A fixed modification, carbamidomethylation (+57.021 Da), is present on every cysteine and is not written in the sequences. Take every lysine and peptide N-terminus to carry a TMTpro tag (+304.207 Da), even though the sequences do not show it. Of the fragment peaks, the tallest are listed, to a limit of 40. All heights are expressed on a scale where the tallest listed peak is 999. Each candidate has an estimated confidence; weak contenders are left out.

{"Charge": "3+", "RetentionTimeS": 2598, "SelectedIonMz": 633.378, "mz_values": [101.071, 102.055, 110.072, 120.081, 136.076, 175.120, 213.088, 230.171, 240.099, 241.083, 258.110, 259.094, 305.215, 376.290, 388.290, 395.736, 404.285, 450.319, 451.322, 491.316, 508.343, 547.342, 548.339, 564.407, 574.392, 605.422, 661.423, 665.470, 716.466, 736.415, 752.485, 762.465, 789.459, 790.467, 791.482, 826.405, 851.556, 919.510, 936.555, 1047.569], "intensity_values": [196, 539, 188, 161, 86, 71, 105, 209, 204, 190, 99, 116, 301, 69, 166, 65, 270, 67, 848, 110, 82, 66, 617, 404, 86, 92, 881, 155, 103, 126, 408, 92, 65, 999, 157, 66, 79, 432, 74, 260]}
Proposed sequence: VSGLEEQVSTLK
Posterior probability: 99%
Could also be: none
Modified residues: only the fixed ones
Chemical formula: C71[13C]14H146N16[15N]4O27
Monoisotopic mass: 1897.1017 Da
Intensity explained: 75%
Source protein: Rootletin (Crocc, Q8CJ40)
Residues: 1975-1986
Explained peaks: 101.071 [Q immonium], 102.055 [E immonium], 240.099 [int EQ-H2O], 241.083 [int EE-H2O], 258.110 [int EQ], 259.094 [int EE], 305.215 [cleaved tag], 376.290 [a1], 404.285 [b1], 451.322 [y1], 491.316 [b2], 548.339 [b3], 564.407 [y2], 661.423 [b4], 752.485 [y4], 790.467 [b5], 851.556 [y5], 919.510 [b6], 1047.569 [b7]

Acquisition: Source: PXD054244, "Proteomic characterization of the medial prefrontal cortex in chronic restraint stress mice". The sample analysed here came from Mus musculus. Digested with trypsin. Instrument: Orbitrap Fusion Lumos.